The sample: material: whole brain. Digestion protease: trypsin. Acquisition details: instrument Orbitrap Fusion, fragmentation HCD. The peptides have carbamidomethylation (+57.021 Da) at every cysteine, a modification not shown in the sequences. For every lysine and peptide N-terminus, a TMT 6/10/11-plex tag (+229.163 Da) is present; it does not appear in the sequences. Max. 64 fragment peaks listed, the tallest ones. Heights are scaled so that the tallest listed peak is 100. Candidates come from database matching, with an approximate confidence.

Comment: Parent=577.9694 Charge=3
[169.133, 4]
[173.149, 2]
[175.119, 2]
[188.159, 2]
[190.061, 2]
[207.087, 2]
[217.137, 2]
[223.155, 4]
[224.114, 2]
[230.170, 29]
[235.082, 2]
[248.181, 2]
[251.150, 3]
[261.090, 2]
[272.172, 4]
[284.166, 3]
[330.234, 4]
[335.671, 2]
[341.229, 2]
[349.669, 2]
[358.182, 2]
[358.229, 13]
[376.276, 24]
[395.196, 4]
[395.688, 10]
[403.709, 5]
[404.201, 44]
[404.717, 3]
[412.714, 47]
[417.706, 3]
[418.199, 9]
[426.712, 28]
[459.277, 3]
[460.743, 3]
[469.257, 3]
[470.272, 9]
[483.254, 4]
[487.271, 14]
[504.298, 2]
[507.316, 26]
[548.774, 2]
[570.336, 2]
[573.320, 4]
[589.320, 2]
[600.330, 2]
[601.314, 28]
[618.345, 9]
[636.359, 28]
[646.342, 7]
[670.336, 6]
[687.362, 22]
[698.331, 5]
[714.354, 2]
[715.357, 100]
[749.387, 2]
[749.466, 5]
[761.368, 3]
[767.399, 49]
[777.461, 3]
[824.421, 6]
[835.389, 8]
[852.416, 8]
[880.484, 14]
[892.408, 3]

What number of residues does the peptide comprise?
10 residues.

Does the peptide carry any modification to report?
The answer is no.

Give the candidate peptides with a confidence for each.
QENNHLMEMK (99%)

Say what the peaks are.
715.36 (b4), 767.40 (y4), 230.17 (intact tag), 601.31 (b3), 426.71 (b5^2), 636.36 (y3), 507.32 (y2), 376.28 (y1), 687.36 (a4), 487.27 (b2), 880.48 (y5), 358.23 (b1), 418.20 (b5-NH3^2), 618.35 (y3-H2O), 852.42 (b5), 835.39 (b5-NH3), 824.42 (a5), 698.33 (b4-NH3), 573.32 (a3), 223.16 (internal HL-CO), 330.23 (a1), 483.25 (b6^2), 469.26 (b2-H2O), 251.15 (internal HL), 459.28 (a2), 417.71 (b5-H2O^2), 261.09 (internal ME), 548.77 (b7^2), 749.39 (y4-H2O)

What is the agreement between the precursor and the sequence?
Theory gives m/z 577.9689; the error is then +0.8 ppm.